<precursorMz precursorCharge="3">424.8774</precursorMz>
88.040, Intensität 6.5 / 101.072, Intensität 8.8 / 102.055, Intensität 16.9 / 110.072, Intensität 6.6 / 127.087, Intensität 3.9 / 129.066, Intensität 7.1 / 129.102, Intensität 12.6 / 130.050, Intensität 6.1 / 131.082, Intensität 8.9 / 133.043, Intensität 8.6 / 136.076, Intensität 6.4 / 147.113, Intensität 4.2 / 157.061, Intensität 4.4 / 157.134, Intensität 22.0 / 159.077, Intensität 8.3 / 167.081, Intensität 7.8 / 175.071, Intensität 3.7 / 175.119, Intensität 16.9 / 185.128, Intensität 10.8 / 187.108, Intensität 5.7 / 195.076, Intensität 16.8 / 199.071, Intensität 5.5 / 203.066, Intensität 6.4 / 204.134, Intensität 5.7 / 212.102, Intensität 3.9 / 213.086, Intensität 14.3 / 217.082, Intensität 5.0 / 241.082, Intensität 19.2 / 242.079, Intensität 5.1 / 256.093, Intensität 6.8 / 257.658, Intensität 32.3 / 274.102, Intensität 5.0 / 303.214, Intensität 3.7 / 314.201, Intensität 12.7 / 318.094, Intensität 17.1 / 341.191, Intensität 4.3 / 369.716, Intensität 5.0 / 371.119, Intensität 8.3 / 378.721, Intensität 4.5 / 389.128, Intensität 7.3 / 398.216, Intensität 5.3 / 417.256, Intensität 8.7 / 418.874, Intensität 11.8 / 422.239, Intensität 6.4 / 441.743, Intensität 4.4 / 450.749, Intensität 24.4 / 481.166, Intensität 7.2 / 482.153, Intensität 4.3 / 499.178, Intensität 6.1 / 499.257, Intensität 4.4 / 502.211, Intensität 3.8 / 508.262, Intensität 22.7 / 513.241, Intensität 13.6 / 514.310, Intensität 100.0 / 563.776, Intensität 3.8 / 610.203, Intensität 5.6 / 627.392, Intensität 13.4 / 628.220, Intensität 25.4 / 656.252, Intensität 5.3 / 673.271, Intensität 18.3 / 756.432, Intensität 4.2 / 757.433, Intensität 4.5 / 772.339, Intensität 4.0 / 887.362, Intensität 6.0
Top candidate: QEDGSELPNKR (99%)
Mods: none
Elemental formula: C51H85N17O21
Calculated monoisotopic mass: 1271.6106 Da
Explained intensity: 58%
Bonds covered: 9 of 10
Species: Giardia intestinalis
Observed mass: 1271.610 Da
Peak annotations: 88.040 [imm. D], 101.072 [a1], 102.055 [imm. E], 175.119 [y1], 199.071 [int(SE-H2O)], 212.102 [int(PN)], 217.082 [int(SE)], 241.082 [b2-NH3], 256.093 [int(GSE-H2O)], 257.658 [y4++], 274.102 [int(GSE)], 303.214 [y2], 314.201 [y5++], 369.716 [y6-H2O++], 378.721 [y6++], 389.128 [int(EDGS)], 417.256 [y3], 418.874 [precursor-H2O+++], 422.239 [y7++], 441.743 [y8-H2O++], 450.749 [y8++], 499.178 [b5-H2O], 499.257 [y9-H2O++], 508.262 [y9++], 514.310 [y4], 563.776 [y10-H2O++], 627.392 [y5], 628.220 [b6-H2O], 756.432 [y6]

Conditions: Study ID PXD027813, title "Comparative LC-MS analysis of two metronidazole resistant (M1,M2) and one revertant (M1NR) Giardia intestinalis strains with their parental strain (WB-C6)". Source organism: Giardia lamblia ATCC 50803. Conditions of this sample: material: trophozoite cells; medium: TYI-S-33; strain: WB-C6; genotype: parental, metronidazole sensitive. Digestion enzyme: trypsin. Instrument: Q Exactive Plus; fragmentation: HCD.